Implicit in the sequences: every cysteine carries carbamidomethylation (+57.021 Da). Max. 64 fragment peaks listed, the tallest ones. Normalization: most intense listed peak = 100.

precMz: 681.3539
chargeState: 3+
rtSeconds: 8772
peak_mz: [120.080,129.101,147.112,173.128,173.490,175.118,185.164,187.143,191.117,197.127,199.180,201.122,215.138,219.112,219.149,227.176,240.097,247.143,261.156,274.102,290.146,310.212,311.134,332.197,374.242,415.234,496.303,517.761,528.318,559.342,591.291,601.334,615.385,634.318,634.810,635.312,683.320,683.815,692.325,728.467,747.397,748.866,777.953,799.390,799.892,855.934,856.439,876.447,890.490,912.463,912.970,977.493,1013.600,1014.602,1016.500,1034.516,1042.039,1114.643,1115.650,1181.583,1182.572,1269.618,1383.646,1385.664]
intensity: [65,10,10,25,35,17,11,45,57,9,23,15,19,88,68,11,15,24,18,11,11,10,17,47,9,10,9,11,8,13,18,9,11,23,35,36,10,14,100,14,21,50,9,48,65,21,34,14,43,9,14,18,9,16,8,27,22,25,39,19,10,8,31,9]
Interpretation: AFIITIN[+0.9840]SFGTELSKEDR
Conf.: secure, 98%
Calculated mass: 2041.0368 Da
Intensity explained: 69%
Backbone bonds with an ion: 14 of 17
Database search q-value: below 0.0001
Species: Mus musculus
Precursor neutral mass: 2041.040 Da
Residues whose order the peaks leave open: A1-F2, S14-E16
Identified fragments: [(175.118, "y1"), (290.146, "y2"), (634.318, "y5"), (747.397, "y6"), (876.447, "y7"), (977.493, "y8"), (1034.516, "y9"), (517.761, "y9++"), (1181.583, "y10"), (591.291, "y10++"), (634.810, "y11++"), (1383.646, "y12"), (692.325, "y12++"), (748.866, "y13++"), (799.390, "y14++"), (855.934, "y15++"), (912.463, "y16++"), (219.112, "b2"), (332.197, "b3"), (1016.500, "y9-H2O"), (683.320, "y12-H2O++"), (683.815, "y12-NH3++"), (528.318, "b5-H2O"), (191.117, "a2"), (173.128, "internal LS-CO"), (187.143, "internal IT-CO"), (197.127, "internal IT-H2O"), (199.180, "internal II-CO"), (201.122, "internal LS"), (215.138, "internal IT"), (227.176, "internal II"), (374.242, "internal FII"), (120.080, "immonium F"), (635.312, "y11++ M+1"), (799.892, "y14++ M+1"), (856.439, "y15++ M+1"), (912.970, "y16++ M+1")]

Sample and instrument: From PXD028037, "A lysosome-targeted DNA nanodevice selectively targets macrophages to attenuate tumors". In terms of species, the sample is from Mus musculus. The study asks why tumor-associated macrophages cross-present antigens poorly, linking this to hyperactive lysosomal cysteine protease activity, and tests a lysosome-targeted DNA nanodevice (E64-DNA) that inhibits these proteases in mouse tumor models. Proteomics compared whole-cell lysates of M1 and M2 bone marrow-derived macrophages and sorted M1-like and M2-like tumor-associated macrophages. The proteins underwent trypsin digestion. Precursors were fragmented using HCD; instrument: Orbitrap Fusion Lumos.